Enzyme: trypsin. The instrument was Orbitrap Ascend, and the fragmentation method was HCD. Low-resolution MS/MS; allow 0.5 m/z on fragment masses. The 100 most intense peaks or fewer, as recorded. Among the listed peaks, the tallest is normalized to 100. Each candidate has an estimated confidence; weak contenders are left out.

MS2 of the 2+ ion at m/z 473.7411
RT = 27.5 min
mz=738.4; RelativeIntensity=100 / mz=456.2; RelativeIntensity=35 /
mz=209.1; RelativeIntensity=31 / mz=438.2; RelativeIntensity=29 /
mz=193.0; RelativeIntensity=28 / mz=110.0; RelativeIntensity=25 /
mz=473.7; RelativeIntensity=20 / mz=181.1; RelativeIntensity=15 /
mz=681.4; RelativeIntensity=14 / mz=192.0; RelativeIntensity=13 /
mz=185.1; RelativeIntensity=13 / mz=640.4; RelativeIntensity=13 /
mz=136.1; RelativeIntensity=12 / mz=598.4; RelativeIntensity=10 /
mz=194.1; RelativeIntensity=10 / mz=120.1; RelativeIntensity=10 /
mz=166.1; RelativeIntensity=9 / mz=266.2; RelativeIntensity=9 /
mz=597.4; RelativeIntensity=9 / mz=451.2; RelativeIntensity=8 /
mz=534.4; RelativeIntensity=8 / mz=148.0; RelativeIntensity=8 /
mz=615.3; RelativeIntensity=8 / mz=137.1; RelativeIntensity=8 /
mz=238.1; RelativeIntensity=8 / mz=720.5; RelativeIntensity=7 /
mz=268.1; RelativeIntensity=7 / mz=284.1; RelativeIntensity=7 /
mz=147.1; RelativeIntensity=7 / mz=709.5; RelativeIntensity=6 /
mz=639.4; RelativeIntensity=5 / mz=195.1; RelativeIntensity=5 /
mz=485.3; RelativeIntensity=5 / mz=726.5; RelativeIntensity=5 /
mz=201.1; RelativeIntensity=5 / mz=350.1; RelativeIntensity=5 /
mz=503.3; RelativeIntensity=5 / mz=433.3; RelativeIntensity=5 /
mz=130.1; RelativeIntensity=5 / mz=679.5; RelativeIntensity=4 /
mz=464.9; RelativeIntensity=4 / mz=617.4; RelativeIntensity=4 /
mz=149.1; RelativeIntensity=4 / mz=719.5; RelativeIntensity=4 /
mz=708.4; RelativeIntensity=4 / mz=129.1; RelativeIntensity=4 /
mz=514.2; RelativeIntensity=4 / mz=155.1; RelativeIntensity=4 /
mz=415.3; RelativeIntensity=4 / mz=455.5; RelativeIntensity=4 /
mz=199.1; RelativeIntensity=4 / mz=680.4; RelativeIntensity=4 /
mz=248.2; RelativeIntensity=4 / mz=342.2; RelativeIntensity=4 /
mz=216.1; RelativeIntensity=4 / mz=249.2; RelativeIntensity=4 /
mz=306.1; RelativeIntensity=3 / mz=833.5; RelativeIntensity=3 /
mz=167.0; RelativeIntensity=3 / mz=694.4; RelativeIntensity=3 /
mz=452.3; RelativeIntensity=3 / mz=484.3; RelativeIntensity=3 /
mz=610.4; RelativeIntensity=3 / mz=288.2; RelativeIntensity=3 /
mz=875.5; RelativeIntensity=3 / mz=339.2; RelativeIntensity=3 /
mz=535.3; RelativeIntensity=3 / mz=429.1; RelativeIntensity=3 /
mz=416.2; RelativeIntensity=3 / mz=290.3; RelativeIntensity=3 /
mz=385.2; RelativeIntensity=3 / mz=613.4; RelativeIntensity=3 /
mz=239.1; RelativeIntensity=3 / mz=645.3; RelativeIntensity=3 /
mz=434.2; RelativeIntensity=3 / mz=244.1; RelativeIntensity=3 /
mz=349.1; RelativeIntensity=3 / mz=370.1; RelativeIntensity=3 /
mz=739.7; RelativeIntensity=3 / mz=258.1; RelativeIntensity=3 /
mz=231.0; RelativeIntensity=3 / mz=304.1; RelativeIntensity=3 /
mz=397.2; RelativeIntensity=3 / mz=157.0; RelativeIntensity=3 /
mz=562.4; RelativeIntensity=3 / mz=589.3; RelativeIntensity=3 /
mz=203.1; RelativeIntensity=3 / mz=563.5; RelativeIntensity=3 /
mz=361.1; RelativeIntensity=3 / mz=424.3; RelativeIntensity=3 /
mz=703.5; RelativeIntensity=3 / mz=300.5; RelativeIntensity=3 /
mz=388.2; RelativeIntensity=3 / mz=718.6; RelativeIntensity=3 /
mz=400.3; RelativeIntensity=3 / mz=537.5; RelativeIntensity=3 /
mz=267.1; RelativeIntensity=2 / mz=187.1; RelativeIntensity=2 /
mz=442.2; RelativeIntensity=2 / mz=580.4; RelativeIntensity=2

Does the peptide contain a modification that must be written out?
Yes, it bears a heavy SILAC label on R8.

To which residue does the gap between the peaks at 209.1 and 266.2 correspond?
Spacing 57.1 -> glycine (G), residue mass 57.0.

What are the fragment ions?
y1 +R[Label:13C(6)15N(4)] (185.1), y3 +FT (433.3), y4 +T (534.4), y5 +F (681.4), y6 +G (738.4), y7 +H (875.5), y7^2+ (438.2), b2 +AH (209.1), b3 +G (266.2), b5 +FT (514.2), y3-H2O (415.3), b3-H2O (248.2), a2 (181.1), Imm-H (110.0), Imm-F (120.1), y4 M+1 (535.3)

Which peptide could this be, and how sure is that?
1. AHGFTFTR[Label:13C(6)15N(4)] (very high, 99%)

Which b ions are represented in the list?
b2, b3 and b5.

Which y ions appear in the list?
y1, y3, y4, y5, y6 and y7.